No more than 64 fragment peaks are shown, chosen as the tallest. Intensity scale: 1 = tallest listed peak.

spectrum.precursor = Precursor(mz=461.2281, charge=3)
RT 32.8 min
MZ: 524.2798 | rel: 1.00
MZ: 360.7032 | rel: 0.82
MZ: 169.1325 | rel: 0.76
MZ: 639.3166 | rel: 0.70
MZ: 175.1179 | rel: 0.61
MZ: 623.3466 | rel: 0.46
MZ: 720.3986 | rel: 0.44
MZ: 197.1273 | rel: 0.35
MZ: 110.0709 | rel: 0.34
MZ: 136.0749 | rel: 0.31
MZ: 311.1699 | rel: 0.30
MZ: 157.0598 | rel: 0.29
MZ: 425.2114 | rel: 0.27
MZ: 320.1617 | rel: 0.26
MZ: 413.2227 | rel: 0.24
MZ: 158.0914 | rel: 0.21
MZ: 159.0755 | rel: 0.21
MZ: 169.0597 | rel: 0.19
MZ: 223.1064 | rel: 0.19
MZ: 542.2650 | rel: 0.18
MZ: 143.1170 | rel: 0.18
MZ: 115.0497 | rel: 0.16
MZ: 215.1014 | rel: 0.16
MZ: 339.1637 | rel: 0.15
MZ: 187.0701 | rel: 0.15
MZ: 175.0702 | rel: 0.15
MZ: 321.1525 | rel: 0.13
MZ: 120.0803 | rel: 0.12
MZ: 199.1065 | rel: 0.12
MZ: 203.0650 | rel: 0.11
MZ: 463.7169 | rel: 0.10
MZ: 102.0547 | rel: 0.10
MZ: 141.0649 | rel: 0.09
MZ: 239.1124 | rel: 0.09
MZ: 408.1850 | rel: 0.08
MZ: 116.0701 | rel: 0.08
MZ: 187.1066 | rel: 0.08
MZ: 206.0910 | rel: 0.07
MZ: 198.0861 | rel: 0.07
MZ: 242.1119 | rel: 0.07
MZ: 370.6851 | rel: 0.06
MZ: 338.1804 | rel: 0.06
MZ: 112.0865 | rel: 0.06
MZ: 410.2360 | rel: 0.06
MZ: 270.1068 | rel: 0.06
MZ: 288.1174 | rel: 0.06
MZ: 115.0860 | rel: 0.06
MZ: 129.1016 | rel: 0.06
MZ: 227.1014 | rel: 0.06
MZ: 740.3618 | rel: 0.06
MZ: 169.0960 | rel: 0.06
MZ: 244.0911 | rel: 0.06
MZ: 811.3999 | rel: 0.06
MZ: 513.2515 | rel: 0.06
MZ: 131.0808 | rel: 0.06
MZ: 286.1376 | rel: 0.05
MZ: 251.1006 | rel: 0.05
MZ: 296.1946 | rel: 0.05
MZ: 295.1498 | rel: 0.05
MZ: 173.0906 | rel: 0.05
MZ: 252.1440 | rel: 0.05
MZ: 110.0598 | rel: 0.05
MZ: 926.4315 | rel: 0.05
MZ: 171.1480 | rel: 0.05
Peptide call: EGGLVDATPETHR 99%
Modified residues: none
Elemental formula: C57H92N18O22
Calculated mass: 1380.6634 Da
Precursor error: -0.6 ppm
Source protein: ATP synthase-coupling factor 6, mitochondrial (Bma-atp-4, A0A0J9XN77)
Observed mass: 1380.662 Da
Fragment ions:
- 639.3166: y5
- 175.1179: y1
- 110.0709: immonium H
- 320.1617: y5^2
- 413.2227: y3
- 158.0914: y1-NH3
- 159.0755: a2
- 169.0597: b2-H2O
- 542.2650: y4
- 339.1637: b4-H2O
- 187.0701: b2
- 463.7169: y8^2
- 102.0547: a1
- 370.6851: y6^2
- 112.0865: immonium R-NH3
- 270.1068: internal DAT-H2O
- 288.1174: internal DAT
- 740.3618: y6
- 244.0911: b3
- 811.3999: y7
- 513.2515: y9^2
- 286.1376: internal VDA
- 295.1498: y2-NH3
- 926.4315: y8
Probably mixed in: SDPVVSYR, charge 2, m/z 461.73; its peaks: b2 203.0650, y2 338.1804, y3 425.2114, y4 524.2798, y5 623.3466, y6 720.3986

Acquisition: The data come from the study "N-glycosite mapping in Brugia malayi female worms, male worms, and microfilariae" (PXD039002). Species of origin: Brugia malayi. Sample conditions: material: microfilariae; time: microfilariae; treatment: PNGase F deglycosylation in 18O water; extract: total tryptic peptides (no enrichment). Digestion was done with trypsin. Which instrument and fragmentation? Q Exactive and HCD.